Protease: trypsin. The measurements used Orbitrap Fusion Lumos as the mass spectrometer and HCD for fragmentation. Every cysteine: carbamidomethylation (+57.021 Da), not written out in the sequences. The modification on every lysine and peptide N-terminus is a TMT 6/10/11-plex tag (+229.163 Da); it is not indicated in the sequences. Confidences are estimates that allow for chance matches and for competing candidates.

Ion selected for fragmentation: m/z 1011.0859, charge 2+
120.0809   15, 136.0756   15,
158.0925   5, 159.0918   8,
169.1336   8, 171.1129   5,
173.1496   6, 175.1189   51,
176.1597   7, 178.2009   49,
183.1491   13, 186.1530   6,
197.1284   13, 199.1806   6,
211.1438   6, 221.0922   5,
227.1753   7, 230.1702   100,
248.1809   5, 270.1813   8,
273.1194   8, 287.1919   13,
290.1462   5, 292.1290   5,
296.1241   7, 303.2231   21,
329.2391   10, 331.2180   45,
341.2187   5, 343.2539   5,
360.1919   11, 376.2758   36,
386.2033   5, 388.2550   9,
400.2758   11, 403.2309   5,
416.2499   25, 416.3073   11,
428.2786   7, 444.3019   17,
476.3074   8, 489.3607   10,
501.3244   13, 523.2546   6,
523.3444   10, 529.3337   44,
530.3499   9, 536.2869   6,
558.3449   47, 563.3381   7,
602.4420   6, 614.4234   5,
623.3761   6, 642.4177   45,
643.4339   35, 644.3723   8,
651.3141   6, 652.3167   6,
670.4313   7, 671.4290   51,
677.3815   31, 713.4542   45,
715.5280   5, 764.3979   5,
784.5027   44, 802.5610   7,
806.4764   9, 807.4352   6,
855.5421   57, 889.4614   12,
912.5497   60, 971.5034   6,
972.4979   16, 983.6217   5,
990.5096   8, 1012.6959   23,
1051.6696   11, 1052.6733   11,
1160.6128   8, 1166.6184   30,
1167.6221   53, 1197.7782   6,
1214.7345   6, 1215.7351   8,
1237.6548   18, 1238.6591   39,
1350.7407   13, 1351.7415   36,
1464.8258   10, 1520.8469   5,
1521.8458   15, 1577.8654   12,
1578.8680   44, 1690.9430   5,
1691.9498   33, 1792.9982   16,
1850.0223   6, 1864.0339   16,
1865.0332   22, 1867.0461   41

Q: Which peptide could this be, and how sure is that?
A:
#1 TLGGILAPVYYGALIDR | almost certain

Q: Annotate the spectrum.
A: {"136.0756": "Y immonium", "158.0925": "y1-NH3", "175.1189": "y1", "230.1702": "cleaved tag", "273.1194": "y2-NH3", "290.1462": "y2", "292.1290": "internal YGA", "303.2231": "a1", "331.2180": "b1", "341.2187": "internal LGGI", "360.1919": "internal PVY", "386.2033": "y3-NH3", "403.2309": "y3", "416.3073": "a2", "444.3019": "b2", "501.3244": "b3", "523.2546": "internal PVYY", "530.3499": "a4", "558.3449": "b4", "643.4339": "a5", "644.3723": "y6", "651.3141": "internal PVYYGA", "671.4290": "b5", "807.4352": "y7", "855.5421": "b7", "1051.6696": "b9", "1052.6733": "b9 13C", "1166.6184": "y10", "1214.7345": "b10", "1215.7351": "b10 13C", "1237.6548": "y11", "1350.7407": "y12", "1520.8469": "y14", "1577.8654": "y15", "1690.9430": "y16"}